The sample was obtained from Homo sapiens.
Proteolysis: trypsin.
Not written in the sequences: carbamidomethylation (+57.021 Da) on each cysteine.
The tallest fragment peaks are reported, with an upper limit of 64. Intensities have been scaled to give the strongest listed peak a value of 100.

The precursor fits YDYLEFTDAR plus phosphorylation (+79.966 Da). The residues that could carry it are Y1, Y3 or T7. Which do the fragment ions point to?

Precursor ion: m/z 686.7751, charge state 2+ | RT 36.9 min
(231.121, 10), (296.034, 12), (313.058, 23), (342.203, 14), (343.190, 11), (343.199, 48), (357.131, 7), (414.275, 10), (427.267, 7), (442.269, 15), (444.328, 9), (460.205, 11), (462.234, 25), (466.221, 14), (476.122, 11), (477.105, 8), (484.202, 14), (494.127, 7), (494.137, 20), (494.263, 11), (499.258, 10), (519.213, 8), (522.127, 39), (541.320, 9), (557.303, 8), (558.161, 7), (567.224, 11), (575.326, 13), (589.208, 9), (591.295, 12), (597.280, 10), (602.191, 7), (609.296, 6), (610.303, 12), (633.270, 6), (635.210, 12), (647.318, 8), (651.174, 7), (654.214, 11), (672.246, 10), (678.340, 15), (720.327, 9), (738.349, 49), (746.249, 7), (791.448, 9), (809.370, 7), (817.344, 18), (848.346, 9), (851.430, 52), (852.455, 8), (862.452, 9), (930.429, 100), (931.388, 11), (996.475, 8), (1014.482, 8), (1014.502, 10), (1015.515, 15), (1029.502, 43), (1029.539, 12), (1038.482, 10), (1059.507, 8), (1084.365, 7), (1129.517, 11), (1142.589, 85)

The ions y8 at 1014.482 and y9 at 1129.517 fit Y1 and not Y3. The observation of b3 at 522.127, y6 at 738.349 and y7 at 851.430 is consistent with Y1 and inconsistent with T7. Y1 is the modified position, so the peptide reads Y[Phospho]DYLEFTDAR.

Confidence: 90%
Also possible: YDY[Phospho]LEFTDAR (5%)
Peak identities under the best match: y4 = 462.234 | a3 = 494.137 | b3 = 522.127 | y5-H2O = 591.295 | y5 = 609.296 | b4 = 635.210 | y6-H2O = 720.327 | y6 = 738.349 | b5-H2O = 746.249 | y7 = 851.430 | y8-H2O = 996.475 | y8 = 1014.482 | y9 = 1129.517